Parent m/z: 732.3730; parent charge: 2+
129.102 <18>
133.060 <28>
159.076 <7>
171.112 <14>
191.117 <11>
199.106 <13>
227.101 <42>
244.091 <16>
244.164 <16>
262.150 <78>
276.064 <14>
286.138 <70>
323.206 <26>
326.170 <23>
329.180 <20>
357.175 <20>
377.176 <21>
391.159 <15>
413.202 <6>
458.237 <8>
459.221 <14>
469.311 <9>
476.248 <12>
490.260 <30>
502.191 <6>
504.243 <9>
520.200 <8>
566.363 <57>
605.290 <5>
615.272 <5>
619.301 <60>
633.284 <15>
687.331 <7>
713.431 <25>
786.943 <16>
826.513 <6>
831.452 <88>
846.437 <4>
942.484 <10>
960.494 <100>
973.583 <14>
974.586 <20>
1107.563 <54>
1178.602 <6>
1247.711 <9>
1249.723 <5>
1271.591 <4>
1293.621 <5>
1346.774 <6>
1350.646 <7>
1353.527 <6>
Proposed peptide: LGDAFEVIEIDSR (prob. 99%)
Modified residues: none | Precursor mass error: +0.7 ppm | Share of listed intensity explained: 61% | Bonds covered: 10 of 12 | Protein's organism: Mycolicibacterium smegmatis | Neutral mass: 1462.731 Da | Order not fixed by the main ion series: V7-I8, S12-R13
Peaks accounted for: 171.11 is b2; 244.09 is internal GDA; 262.15 is y2; 286.14 is b3; 329.18 is a4; 357.18 is b4; 377.18 is y3; 391.16 is internal GDAF; 476.25 is a5; 490.26 is y4; 504.24 is b5; 605.29 is a6; 615.27 is b6-18; 619.30 is y5; 633.28 is b6; 831.45 is y7; 942.48 is y8-18; 960.49 is y8; 1107.56 is y9; 1178.60 is y10; 1293.62 is y11; 1350.65 is y12
Apparently also in the isolation window: DC[Carbamidomethyl]GC[Carbamidomethyl]KPC[Carbamidomethyl]IC[Carbamidomethyl]TVPEVSSVFIFPPKPK [z=4] - 244.16 is y2; 276.06 is b2; 469.31 is y4; 566.36 is y5; 713.43 is y6; 826.51 is y7; 973.58 is y8

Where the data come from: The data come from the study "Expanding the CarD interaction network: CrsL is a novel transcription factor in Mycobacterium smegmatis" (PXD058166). Species of origin: Mycolicibacterium smegmatis. The sample: material: cells; genotype: ApeB-FLAG; treatment: anhydrotetracycline induction; dose: 10 ng/mL anhydrotetracycline; time: stationary phase (24 h); medium: Middlebrook 7H9 with 0.2% glycerol and 0.05% Tween 80; extract: anti-FLAG immunoprecipitation eluate. Peptides were generated by digestion with trypsin. Instrument = Orbitrap Fusion Lumos; fragmentation = HCD.